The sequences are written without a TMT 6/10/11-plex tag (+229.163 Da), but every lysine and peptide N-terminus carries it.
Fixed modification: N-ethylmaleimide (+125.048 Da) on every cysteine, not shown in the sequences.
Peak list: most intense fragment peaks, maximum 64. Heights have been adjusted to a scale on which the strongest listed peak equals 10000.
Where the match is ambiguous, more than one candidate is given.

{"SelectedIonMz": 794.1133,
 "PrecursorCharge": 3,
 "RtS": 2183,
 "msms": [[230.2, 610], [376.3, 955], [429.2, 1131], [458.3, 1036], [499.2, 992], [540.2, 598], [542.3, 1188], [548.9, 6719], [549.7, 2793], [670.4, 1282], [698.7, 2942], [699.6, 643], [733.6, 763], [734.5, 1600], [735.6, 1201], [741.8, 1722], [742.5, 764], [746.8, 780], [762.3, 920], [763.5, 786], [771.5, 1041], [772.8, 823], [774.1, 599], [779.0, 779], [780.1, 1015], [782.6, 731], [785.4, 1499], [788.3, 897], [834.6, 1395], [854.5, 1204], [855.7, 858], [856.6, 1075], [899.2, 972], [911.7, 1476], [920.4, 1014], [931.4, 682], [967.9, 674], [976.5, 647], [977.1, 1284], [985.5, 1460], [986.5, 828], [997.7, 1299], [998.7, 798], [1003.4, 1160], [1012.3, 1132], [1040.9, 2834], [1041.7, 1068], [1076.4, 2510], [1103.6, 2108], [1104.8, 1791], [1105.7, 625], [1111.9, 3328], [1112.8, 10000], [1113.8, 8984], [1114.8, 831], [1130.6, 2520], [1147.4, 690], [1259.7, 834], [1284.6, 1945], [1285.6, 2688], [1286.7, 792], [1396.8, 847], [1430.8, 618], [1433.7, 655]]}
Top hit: AGALQCSPSDVYTKK, probability 0.99
Precursor error: +4.4 ppm
Matched intensity: 33%
Bonds covered: 12 of 14
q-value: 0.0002
Protein: Talin-1 (Tln1, P26039)
Protein positions: 1934-1948
Order not shown by the fragments: P8-D10
Assigned peaks: 376.3 (y1); 733.6 (y2); 834.6 (y3); 997.7 (y4); 548.9 (y5++); 698.7 (y8++); 741.8 (y9++); 920.4 (y11++); 976.5 (y12++); 1012.3 (y13++); 1040.9 (y14++); 429.2 (b3); 542.3 (b4); 670.4 (b5); 985.5 (b7); 1284.6 (b10); 774.1 (b12++); 1003.4 (b14++ or y13-H2O++); 788.3 (precursor-H2O+++); 986.5 (b7 M+1); 998.7 (y4 M+1)

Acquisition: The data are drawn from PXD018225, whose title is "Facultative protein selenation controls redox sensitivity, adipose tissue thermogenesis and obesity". Species of origin: Mus musculus. Digested with trypsin. Which instrument and fragmentation? LTQ Orbitrap Velos and CID. Fragment tolerance: 0.5 m/z.